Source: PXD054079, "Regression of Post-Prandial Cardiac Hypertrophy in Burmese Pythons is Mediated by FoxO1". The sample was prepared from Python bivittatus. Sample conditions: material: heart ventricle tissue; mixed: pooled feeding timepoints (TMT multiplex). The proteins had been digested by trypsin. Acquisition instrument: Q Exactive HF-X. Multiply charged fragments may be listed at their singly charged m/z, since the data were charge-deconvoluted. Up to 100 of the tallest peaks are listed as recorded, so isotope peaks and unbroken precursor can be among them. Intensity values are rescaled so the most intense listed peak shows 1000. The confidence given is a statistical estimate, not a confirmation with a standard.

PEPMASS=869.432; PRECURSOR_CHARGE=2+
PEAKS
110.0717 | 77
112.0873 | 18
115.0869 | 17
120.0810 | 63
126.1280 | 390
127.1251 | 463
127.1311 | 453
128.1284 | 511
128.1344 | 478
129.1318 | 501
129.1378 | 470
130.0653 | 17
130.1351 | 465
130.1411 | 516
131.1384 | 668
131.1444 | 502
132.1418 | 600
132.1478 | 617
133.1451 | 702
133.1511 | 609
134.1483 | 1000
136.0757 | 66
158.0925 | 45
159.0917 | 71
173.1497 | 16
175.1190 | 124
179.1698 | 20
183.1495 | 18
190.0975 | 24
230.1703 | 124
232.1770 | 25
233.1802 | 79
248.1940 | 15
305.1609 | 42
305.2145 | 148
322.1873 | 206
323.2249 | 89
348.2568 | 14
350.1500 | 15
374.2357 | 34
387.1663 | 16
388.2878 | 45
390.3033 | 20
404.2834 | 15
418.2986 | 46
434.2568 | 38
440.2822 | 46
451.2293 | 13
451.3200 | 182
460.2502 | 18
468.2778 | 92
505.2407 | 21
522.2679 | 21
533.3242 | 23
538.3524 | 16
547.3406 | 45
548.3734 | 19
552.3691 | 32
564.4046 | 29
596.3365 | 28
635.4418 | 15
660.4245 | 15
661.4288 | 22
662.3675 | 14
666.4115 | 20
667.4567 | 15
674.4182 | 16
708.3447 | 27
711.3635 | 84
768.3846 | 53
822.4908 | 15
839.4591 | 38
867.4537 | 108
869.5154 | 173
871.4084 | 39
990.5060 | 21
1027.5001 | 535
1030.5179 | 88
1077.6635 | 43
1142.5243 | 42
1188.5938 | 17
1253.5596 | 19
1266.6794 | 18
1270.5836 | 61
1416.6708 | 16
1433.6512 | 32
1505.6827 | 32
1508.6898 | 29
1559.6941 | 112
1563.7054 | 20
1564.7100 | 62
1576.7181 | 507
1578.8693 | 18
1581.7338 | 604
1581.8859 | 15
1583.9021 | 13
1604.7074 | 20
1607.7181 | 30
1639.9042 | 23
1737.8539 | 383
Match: [TMTpro]-YQDGVYWAEFR 0.99
PTMs: a TMTpro tag on the N-terminus
Elemental formula: C76[13C]7H113N17[15N]2O22
Bonds covered: 10 of 10
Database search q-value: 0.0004
Neutral mass: 1736.849 Da
Residues whose order the peaks leave open: none
Peak annotations:
y1	175.1190
y2	322.1873
y3	451.2293
y4	522.2679
y5	708.3447
y6	871.4084
y8	1027.5001
y9	1142.5243
y10	1270.5836
b1	468.2778
b2	596.3365
b3	711.3635
b4	768.3846
b5	867.4537
b6	1030.5179
b9	1416.6708
y1-NH3	158.0925
y2-NH3	305.1609
y4-NH3	505.2407
y10-NH3	1253.5596
a1	440.2822
a5	839.4591
prec	1737.8539
int WAE	387.1663
imm. R-NH3	112.0873
imm. F	120.0810
imm. Y	136.0757
imm. W	159.0917
intact tag	305.2145
reporter	126.1280
reporter	127.1251
reporter	127.1311
reporter	128.1284
reporter	128.1344
reporter	129.1318
reporter	129.1378
reporter	130.1351
reporter	130.1411
reporter	131.1384
reporter	131.1444
reporter	132.1418
reporter	132.1478
reporter	133.1451
reporter	133.1511
reporter	134.1483